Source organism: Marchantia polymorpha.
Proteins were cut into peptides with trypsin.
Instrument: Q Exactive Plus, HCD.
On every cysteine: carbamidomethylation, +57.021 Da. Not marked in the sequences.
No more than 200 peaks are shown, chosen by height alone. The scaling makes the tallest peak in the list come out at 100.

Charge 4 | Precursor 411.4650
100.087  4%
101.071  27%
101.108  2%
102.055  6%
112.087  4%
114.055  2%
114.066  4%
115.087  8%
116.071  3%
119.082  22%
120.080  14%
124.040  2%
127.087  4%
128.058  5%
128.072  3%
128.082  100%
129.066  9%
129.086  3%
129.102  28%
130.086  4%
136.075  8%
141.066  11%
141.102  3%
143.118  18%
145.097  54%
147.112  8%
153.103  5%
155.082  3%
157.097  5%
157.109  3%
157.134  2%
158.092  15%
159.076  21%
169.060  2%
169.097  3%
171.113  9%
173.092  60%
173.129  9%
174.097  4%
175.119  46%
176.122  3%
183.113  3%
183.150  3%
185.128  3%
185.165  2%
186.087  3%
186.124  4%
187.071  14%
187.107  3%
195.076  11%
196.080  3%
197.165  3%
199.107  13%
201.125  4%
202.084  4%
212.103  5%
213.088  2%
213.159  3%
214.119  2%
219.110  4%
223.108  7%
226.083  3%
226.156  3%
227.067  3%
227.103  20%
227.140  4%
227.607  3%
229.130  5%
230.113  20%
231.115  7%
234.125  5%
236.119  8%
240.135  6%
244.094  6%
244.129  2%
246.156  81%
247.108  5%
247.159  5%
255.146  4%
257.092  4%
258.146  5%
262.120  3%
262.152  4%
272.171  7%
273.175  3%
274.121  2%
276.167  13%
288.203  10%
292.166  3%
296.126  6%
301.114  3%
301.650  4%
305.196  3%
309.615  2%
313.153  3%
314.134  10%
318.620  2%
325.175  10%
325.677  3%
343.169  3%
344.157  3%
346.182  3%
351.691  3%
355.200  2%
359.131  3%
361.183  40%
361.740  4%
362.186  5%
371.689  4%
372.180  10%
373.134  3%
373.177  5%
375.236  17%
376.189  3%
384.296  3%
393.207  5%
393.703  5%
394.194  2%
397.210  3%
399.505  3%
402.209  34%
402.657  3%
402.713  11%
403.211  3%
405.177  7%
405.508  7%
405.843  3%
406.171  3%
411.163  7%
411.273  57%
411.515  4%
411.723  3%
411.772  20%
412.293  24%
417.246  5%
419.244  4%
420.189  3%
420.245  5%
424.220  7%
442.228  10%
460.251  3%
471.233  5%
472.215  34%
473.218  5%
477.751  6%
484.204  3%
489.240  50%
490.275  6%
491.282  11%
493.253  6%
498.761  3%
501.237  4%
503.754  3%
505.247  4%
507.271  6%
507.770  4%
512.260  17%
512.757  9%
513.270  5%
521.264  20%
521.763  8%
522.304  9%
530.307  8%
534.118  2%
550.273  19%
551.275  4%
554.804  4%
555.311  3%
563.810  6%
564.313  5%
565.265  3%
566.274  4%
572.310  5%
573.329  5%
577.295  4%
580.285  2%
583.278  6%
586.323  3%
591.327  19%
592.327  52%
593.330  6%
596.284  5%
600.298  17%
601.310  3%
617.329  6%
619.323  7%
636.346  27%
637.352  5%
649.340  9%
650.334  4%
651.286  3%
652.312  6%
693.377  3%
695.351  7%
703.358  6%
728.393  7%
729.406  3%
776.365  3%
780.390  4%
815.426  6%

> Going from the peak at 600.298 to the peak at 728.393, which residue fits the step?
The spacing of 128.095 matches lysine (K), whose residue mass is 128.095.

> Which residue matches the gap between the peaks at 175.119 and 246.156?
The residue matching the gap of 71.037 is alanine (A), residue mass 71.037.

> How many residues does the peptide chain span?
The peptide is 14 residues long.

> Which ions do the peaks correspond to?
175.119 y1+, 246.156 y2+, 361.183 y3+, 489.240 y4+, 258.146 b2+, 600.298 b5+, 728.393 b6+, 477.751 b8++, 521.264 b9++, 157.109 y1-H2O+, 158.092 y1-NH3+, 229.130 y2-NH3+, 343.169 y3-H2O+, 344.157 y3-NH3+, 471.233 y4-H2O+, 472.215 y4-NH3+, 236.119 y4-H2O++, 513.270 y9-H2O++, 240.135 b2-H2O+, 484.204 b4-NH3+, 583.278 b5-NH3+, 512.260 b9-H2O++, 101.108 a1+, 296.126 PES-H2O internal, 314.134 PES internal, 355.200 KPE internal, 373.134 EDQ internal, 442.228 KPES internal, 101.071 Q immonium, 102.055 E immonium, 112.087 R-NH3 immonium, 176.122 y1+ iso1, 247.159 y2+ iso1, 362.186 y3+ iso1, 473.218 y4-NH3+ iso1, 512.757 b9-H2O++ iso1, 521.763 b9++ iso1

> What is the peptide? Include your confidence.
KEDQVKPESIQDAR [99%]

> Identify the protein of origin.
AMP-activated protein kinase glycogen-binding domain-containing protein (Mp_7g00970, A0AAF6BUW8), residues 360 to 373; number of other genes with the same peptide: 1.

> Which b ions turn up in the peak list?
b2, b5, b6, b8 and b9.

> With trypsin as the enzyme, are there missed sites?
missed=1; after K1.

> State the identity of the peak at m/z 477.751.
m/z 477.751 = b8++; the first 8 residues (KEDQVKPE), charge 2+.